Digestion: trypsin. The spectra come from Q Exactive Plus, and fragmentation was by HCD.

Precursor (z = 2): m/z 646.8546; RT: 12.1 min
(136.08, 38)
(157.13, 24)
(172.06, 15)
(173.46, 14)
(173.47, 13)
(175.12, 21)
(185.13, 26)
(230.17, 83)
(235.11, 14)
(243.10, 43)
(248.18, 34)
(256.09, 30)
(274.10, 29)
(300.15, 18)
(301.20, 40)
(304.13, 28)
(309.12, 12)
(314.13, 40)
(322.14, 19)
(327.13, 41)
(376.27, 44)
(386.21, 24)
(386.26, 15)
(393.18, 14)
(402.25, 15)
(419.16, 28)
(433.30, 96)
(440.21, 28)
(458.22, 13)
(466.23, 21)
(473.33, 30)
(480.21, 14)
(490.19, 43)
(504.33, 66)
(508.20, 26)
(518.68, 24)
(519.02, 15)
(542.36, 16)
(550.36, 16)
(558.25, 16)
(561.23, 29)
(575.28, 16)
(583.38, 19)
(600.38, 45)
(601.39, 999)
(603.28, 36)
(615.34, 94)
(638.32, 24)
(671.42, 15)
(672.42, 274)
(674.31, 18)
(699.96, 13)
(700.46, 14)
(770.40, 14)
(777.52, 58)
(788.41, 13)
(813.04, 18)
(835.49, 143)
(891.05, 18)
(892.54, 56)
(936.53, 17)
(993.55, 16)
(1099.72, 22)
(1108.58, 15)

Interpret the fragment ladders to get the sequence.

Given a precursor m/z of 646.8546 and a charge of 2+, the neutral mass equals 1291.695 Da.

y series, C-terminal residue first, counted from water plus a proton (19.018):
y1 376.27: +357.25 = K(+229.16)
y2 433.30: +57.03 = G
y3 504.33: +71.03 = A
y4 601.39: +97.06 = P
y5 672.42: +71.03 = A
y6 835.49: +163.07 = Y
y7 936.53: +101.04 = T
y8 993.55: +57.02 = G
y9 1108.58: +115.03 = D
Delta (MH+ - last y): 184.12 = a gap (could be A + L/I, in either order)

The b-ion series, read from the N-terminus, with a start of 1.007 (one proton):
b2 185.13: +184.12 = a gap (could be A + L/I, in either order)
b3 300.15: +115.02 = D
b5 458.22: +158.07 = a gap (could be A + S, or G + T, in either order)

Together the steps give <184.12>DGTYAPAGK(tmt), with each open stretch written as its mass.

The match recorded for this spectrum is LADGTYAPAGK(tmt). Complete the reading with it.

- LA: calculated 184.121, observed 184.12
The peptide's calculated mass is 1291.698 Da.

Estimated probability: 0.99
Assignments: {"376.27": "y1", "433.30": "y2", "504.33": "y3", "601.39": "y4", "672.42": "y5", "835.49": "y6", "936.53": "y7", "993.55": "y8", "1108.58": "y9", "185.13": "b2", "300.15": "b3", "458.22": "b5", "583.38": "y4-H2O", "440.21": "b5-H2O", "603.28": "b6-H2O", "674.31": "b7-H2O", "157.13": "a2", "235.11": "int(YA)", "256.09": "int(DGT-H2O)", "274.10": "int(DGT)", "304.13": "int(GTY-H2O)", "322.14": "int(GTY)", "393.18": "int(GTYA)", "136.08": "immonium Y", "230.17": "cleaved tag"}